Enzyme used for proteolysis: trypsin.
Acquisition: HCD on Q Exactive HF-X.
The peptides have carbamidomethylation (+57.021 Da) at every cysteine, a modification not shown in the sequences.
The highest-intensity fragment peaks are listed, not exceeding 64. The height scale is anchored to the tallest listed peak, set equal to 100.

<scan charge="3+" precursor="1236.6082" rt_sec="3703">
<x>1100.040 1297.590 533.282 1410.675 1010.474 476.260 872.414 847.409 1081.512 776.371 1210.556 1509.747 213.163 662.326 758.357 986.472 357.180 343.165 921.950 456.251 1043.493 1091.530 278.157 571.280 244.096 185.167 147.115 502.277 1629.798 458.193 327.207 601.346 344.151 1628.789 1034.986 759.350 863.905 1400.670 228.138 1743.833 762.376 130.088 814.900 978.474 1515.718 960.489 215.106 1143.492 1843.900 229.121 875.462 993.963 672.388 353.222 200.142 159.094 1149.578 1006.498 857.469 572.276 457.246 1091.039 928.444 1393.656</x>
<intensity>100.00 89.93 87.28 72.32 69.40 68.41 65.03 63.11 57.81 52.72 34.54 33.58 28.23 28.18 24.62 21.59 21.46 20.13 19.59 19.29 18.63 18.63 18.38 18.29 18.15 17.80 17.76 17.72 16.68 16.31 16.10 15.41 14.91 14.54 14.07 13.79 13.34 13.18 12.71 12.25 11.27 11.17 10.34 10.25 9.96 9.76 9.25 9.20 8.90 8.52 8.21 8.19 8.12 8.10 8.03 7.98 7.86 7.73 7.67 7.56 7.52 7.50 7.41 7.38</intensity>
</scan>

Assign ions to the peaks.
{"y1-NH3": 130.09, "y1": 147.12, "a2": 185.17, "internal NL-CO": 200.14, "b2": 213.16, "internal DV": 215.11, "internal NL": 228.14, "internal DL": 229.12, "internal EN": 244.10, "y2": 278.16, "internal NLV": 327.21, "internal VEN": 343.17, "internal DLD": 344.15, "internal ENL": 357.18, "internal VENL": 456.25, "internal DVEN": 458.19, "y4": 476.26, "b5": 502.28, "y5": 533.28, "b6": 601.35, "y6": 662.33, "b7": 672.39, "b14 2+": 758.36, "y7-NH3": 759.35, "y7": 776.37, "b15 2+": 814.90, "y8": 847.41, "b9": 857.47, "b16-NH3 2+": 863.91, "b16 2+": 872.41, "b17 2+": 921.95, "b18 2+": 986.47, "y9": 1010.47, "b19-NH3 2+": 1034.99, "b19 2+": 1043.49, "y10": 1081.51, "b20-H2O 2+": 1091.04, "b20-NH3 2+": 1091.53, "b20 2+": 1100.04, "b21 2+": 1149.58, "y11": 1210.56, "y12": 1297.59, "y13-NH3": 1393.66, "b13": 1400.67, "y13": 1410.68, "y14": 1509.75, "b14": 1515.72, "b15": 1628.79, "b15 13C": 1629.80, "b16": 1743.83}

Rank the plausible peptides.
VLMSAVANAEHNYDLDVENLVISEAYANEGPTMK
P(correct): 99%
Other candidates: nothing close